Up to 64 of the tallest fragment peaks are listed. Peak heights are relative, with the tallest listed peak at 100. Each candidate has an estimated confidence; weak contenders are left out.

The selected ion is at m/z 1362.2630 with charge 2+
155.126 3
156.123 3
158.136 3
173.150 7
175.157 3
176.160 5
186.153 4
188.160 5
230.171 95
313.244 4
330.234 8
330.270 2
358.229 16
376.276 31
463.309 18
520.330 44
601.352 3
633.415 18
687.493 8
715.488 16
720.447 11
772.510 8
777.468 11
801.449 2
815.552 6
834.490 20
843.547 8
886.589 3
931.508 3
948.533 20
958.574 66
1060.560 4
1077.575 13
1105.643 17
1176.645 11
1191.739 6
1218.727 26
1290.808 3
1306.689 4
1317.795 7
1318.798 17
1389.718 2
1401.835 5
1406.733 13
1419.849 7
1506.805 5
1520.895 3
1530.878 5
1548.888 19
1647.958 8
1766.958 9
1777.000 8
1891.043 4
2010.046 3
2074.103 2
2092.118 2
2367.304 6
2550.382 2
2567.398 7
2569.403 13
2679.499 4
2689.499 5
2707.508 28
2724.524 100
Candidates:
1. [TMT6plex]-QK[TMT6plex]GADFLVTEVENGGSLGSK[TMT6plex] (very high, 99%)
Modified residues: a TMT 6/10/11-plex tag on the N-terminus, a TMT 6/10/11-plex tag on K2 and a TMT 6/10/11-plex tag on K20
Elemental formula: C111[13C]12H202N27[15N]3O38
Calculated monoisotopic mass: 2722.5110 Da
Intensity explained: 61%
Bond coverage: 18 of 19
Source protein: Pyruvate kinase PKM (PKM, P14618)
Precursor neutral mass: 2722.511 Da
Fragment assignments:
155.126 3 unknown
156.123 3 unknown
158.136 3 unknown
173.150 7 unknown
175.157 3 unknown
176.160 5 unknown
186.153 4 unknown
188.160 5 unknown
230.171 95 tag ion
313.244 4 unknown
330.234 8 a1+
330.270 2 unknown
358.229 16 b1+
376.276 31 y1+
463.309 18 y2+
520.330 44 y3+
601.352 3 internal-K[TMT6plex]GAD
633.415 18 y4+
687.493 8 a2+
715.488 16 b2+
720.447 11 y5+
772.510 8 b3+
777.468 11 y6+
801.449 2 unknown
815.552 6 a4+
834.490 20 y7+
843.547 8 b4+
886.589 3 unknown
931.508 3 y8-NH3+
948.533 20 y8+
958.574 66 b5+
1060.560 4 unknown
1077.575 13 y9+
1105.643 17 b6+
1176.645 11 y10+
1191.739 6 unknown
1218.727 26 b7+
1290.808 3 unknown
1306.689 4 unknown
1317.795 7 b8+
1318.798 17 unknown
1389.718 2 y12-NH3+
1401.835 5 unknown
1406.733 13 y12+
1419.849 7 unknown
1506.805 5 unknown
1520.895 3 unknown
1530.878 5 unknown
1548.888 19 unknown
1647.958 8 unknown
1766.958 9 unknown
1777.000 8 unknown
1891.043 4 unknown
2010.046 3 unknown
2074.103 2 b16-NH3+
2092.118 2 unknown
2367.304 6 unknown
2550.382 2 unknown
2567.398 7 unknown
2569.403 13 unknown
2679.499 4 unknown
2689.499 5 unknown
2707.508 28 unknown
2724.524 100 unknown

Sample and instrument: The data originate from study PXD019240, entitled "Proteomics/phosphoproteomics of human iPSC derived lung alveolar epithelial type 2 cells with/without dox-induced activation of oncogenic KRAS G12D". In terms of species, the sample is from Homo sapiens. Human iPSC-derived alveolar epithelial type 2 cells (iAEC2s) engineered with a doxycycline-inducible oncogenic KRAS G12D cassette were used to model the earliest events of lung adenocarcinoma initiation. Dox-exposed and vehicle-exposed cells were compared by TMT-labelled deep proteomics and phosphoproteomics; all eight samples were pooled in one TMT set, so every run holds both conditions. The sample: strain: iPSC line with NKX2-1 GFP and SFTPC tdTomato reporters; material: iPSC-derived alveolar epithelial type 2 cells; genotype: doxycycline-inducible KRAS G12D in AAVS1; extract: whole proteome; tmt mix: doxycycline vs vehicle. Proteins were proteolysed with trypsin. The instrument in this experiment was Q Exactive HF-X. Multiply charged fragments may be listed at their singly charged m/z, since the data were charge-deconvoluted.